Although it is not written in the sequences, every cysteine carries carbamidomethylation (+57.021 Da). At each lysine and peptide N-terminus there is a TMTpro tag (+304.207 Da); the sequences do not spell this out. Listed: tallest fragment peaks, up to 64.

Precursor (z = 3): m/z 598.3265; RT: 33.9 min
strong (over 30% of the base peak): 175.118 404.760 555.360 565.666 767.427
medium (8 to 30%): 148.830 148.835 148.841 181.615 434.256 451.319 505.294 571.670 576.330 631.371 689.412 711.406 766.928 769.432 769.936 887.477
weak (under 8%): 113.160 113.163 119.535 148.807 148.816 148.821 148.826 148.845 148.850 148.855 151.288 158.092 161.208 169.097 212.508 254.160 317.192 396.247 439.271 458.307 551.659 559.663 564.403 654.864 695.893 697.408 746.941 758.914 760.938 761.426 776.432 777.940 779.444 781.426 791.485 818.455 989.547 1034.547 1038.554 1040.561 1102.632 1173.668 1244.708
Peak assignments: y1 +R at 175.118; y4 +ALV at 458.307; y5 +P at 555.360; y7^2 +PR at 404.760; b1 +E at 434.256; b2 +A at 505.294; b3 +A at 576.330; b4 +L at 689.412; b5 +E at 818.455; y1-NH3 at 158.092; y7-NH3 at 791.485; y7-NH3^2 at 396.247; y8-H3PO4^2 at 439.271; y12-H3PO4^2 at 631.371; b6-H3PO4 at 887.477; b10-H3PO4^2 at 654.864; b11-H3PO4^2 at 711.406; b12-H3PO4^2 at 760.938; parent-H3PO4^3 at 565.666; internal PA at 169.097; internal PR at 254.160
Call: EAALES[Phospho]PRPALVR
Certainty: secure
PTMs: phosphorylation on S6
Molecular formula: C69[13C]7H131N20[15N]2O25P
Theoretical neutral mass: 1791.9569 Da
Precursor mass error: +0.4 ppm
Explained intensity: 53%
Source protein: Na(+)/H(+) exchange regulatory cofactor NHE-RF1 (NHERF1, O14745)
Protein's organism: Homo sapiens
Precursor neutral mass: 1791.958 Da

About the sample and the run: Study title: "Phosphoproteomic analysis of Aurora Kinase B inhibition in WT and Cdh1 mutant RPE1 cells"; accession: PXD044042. The sample under study is from Homo sapiens. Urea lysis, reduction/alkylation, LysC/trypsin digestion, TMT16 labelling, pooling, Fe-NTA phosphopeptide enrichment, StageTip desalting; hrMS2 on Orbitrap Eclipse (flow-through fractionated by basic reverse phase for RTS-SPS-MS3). Sample conditions: strain: RPE1; material: cells; tmt mix: wild type and Cdh1 mutant, barasertib and untreated. Proteins were digested with trypsin. Instrument: Orbitrap Eclipse; fragmentation: HCD.